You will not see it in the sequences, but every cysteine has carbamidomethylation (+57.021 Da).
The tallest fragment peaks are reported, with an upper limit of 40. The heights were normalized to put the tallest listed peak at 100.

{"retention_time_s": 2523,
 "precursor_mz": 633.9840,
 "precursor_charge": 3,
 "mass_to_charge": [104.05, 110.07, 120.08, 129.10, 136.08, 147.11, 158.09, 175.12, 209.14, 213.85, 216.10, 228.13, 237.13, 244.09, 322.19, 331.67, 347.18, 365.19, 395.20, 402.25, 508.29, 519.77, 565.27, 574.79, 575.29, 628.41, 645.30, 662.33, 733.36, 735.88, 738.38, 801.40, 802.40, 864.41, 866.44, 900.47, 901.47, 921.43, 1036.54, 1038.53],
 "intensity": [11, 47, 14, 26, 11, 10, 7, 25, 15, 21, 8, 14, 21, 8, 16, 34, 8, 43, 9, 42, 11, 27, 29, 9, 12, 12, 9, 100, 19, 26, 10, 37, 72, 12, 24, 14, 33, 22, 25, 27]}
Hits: {"VSAHITEQLGMAPGGEFR": "secure, 99%"}
Elemental formula: C82H130N24O26S | Theoretical neutral mass: 1898.9309 Da | Precursor error: -0.4 ppm | Observed mass: 1898.930 Da | Residues the ladder does not order: V1-H4, T6-E7, G14-E16
Peaks accounted for: 104.05 -> imm(M); 110.07 -> imm(H); 120.08 -> imm(F); 158.09 -> y1-NH3; 175.12 -> y1; 244.09 -> internal-GGE; 322.19 -> y2; 331.67 -> y6 2+; 395.20 -> b4; 508.29 -> b5; 565.27 -> y5; 575.29 -> b11-H2O 2+; 645.30 -> y6-NH3; 662.33 -> y6; 733.36 -> y7; 738.38 -> b7; 864.41 -> y8; 866.44 -> b8; 921.43 -> y9; 1036.54 -> b10

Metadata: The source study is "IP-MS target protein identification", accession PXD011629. Sample conditions: material: SDS-PAGE gel band of immunoprecipitate; treatment: immunoprecipitation with monoclonal antibody; extract: antibody pull-down, in-gel digest. The proteins had been digested by trypsin. The data were collected using HCD fragmentation.